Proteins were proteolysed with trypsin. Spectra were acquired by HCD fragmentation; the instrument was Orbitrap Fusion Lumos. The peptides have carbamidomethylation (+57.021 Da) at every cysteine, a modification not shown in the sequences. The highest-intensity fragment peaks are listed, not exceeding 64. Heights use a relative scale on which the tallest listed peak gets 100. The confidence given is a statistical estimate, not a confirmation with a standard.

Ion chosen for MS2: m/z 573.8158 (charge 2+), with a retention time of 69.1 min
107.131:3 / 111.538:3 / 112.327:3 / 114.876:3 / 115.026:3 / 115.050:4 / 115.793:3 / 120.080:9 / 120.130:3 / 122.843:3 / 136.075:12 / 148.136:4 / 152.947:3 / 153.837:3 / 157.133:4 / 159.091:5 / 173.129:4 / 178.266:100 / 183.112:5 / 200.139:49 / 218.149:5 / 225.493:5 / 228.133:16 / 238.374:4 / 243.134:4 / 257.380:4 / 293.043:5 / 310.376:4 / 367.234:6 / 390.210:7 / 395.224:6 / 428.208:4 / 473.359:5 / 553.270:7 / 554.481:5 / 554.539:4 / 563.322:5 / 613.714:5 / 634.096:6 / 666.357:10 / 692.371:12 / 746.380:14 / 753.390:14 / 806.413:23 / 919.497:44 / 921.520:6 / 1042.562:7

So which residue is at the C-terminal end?
It is arginine (R).

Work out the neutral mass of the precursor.
A neutral mass of 1145.617 Da follows from (m/z − 1.00728) × 2.

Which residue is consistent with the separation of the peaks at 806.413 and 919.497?
The residue mass of leucine or isoleucine (L/I) is 113.084, which matches the gap of 113.084.

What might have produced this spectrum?
NILNELFQR (confidence 0.99)

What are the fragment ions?
immonium F	120.08
a2	200.14
b2	228.13
y5	692.37
y6	806.41
y7	919.50

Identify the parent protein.
non-specific serine/threonine protein kinase (TRIO, A0A2I3M4U4, Papio anubis), residues 1111 to 1119.

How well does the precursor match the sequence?
Calc. m/z 573.8169, error -2.0 ppm.